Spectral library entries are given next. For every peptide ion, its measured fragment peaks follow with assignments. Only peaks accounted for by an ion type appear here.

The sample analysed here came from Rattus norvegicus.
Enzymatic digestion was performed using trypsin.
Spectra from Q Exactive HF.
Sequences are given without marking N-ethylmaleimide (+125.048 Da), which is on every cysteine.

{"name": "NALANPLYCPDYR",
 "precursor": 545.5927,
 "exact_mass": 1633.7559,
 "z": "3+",
 "data": [[136.075, 402, "Imm-Y"], [158.092, 195, "a2+"], [175.119, 216, "y1+"], [183.149, 128, "internal-PL-CO"], [185.128, 46, "internal-AL"], [186.087, 165, "b2+"], [211.144, 65, "internal-PL"], [213.087, 46, "internal-PD"], [271.176, 62, "a3+"], [275.634, 59, "y4++"], [282.145, 35, "b3-NH3+"], [283.141, 50, "internal-ANP"], [299.170, 280, "b3+"], [321.155, 57, "y2-NH3+"], [325.186, 51, "internal-NPL"], [338.181, 999, "y2+"], [370.208, 113, "b4+"], [396.225, 39, "internal-LANP"], [453.207, 49, "y3+"], [467.223, 103, "b5-NH3+"], [484.250, 308, "b5+"], [533.233, 85, "y4-NH3+"], [550.260, 271, "y4+"], [564.274, 82, "b6-NH3+"], [581.303, 92, "b6+"], [677.359, 35, "b7-NH3+"], [778.318, 225, "y5+"], [941.380, 612, "y6+"], [1151.512, 47, "y8+"]]}
Confidence: 99%

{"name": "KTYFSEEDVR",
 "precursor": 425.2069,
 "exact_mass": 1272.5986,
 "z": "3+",
 "data": [[102.055, 241, "Imm-E"], [120.081, 367, "Imm-F"], [136.075, 258, "Imm-Y"], [158.092, 94, "y1-NH3+"], [175.119, 999, "y1+"], [274.186, 421, "y2+"], [389.212, 106, "y3+"], [393.213, 48, "b3+"], [518.255, 111, "y4+"], [540.280, 51, "b4+"], [647.294, 78, "y5+"]]}
Confidence: 99%

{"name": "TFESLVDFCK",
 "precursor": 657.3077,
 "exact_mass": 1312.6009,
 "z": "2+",
 "data": [[102.055, 24, "Imm-E"], [120.081, 217, "Imm-F"], [129.102, 74, "y1-H2O+"], [130.086, 42, "y1-NH3+"], [147.112, 86, "y1+"], [173.128, 29, "internal-SL-CO"], [185.165, 26, "internal-LV-CO"], [199.071, 20, "internal-ES-H2O"], [201.123, 43, "internal-SL"], [213.158, 21, "internal-LV"], [217.081, 18, "internal-ES"], [221.128, 999, "a2+"], [231.113, 12, "b2-H2O+"], [235.107, 19, "internal-DF-CO"], [249.123, 252, "b2+"], [263.103, 17, "internal-DF"], [277.117, 44, "internal-FE"], [312.153, 36, "internal-ESL-H2O"], [328.186, 17, "internal-LVD"], [330.165, 18, "internal-ESL"], [357.157, 18, "y2-H2O+"], [360.152, 15, "b3-H2O+"], [364.149, 15, "internal-FES"], [375.169, 154, "y2+"], [378.164, 30, "b3+"], [415.218, 21, "internal-SLVD"], [447.185, 17, "b4-H2O+"], [491.158, 12, "internal-DFC"], [522.237, 145, "y3+"], [637.263, 145, "y4+"], [736.331, 110, "y5+"], [849.414, 43, "y6+"], [936.447, 146, "y7+"], [1047.472, 53, "y8-H2O+"], [1065.487, 151, "y8+"]]}
Confidence: 99%

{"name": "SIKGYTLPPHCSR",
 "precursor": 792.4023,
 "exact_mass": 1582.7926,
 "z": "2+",
 "data": [[110.072, 104, "Imm-H"], [136.075, 70, "Imm-Y"], [173.129, 273, "a2+"], [175.118, 105, "y1+"], [201.123, 96, "b2+"], [349.187, 62, "internal-KGY"], [386.238, 145, "b4+"], [692.346, 229, "y11++"], [724.321, 85, "y5+"], [821.369, 999, "y6+"], [934.456, 175, "y7+"], [1035.499, 284, "y8+"], [1198.557, 111, "y9+"], [1255.579, 459, "y10+"]]}
Confidence: 99%